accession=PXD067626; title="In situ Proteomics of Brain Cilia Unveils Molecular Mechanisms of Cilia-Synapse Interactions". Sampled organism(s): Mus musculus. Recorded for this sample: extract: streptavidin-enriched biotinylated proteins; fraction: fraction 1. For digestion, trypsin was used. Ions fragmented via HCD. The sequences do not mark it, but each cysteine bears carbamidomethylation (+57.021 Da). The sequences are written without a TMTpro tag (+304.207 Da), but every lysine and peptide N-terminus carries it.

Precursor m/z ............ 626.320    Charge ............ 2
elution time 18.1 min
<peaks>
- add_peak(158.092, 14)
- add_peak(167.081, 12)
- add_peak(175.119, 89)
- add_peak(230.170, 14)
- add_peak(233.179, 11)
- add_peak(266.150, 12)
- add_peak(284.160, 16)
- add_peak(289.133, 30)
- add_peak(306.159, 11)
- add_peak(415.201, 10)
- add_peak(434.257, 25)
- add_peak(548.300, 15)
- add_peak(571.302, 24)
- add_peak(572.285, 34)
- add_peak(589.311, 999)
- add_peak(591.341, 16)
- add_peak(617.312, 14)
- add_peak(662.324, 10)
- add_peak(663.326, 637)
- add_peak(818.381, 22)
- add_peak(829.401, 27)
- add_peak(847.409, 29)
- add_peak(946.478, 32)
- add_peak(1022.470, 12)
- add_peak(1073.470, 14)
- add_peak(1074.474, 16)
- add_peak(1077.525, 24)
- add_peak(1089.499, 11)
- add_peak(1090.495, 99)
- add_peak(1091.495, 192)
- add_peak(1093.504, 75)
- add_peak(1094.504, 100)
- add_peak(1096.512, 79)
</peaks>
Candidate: ENDPSVMR 99%
PTMs: only the fixed ones; Molecular formula: C45[13C]7H87N13[15N]2O18S; Explained intensity: 76%; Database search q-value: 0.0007; Protein match: Acetyl-CoA carboxylase 1 (Acaca, Q5SWU9); Residues: 747-754; Precursor neutral mass: 1250.625 Da
Ions assigned: 158.092 = y1-NH3, 175.119 = y1, 266.150 = internal PSV-H2O, 284.160 = internal PSV, 289.133 = y2-NH3, 306.159 = y2, 415.201 = internal PSVM, 434.257 = b1, 548.300 = b2, 571.302 = y5-H2O, 572.285 = y5-NH3, 589.311 = y5, 617.312 = parent-H2O(2+), 663.326 = b3, 818.381 = y7, 829.401 = b5-H2O, 847.409 = b5, 946.478 = b6, 1077.525 = b7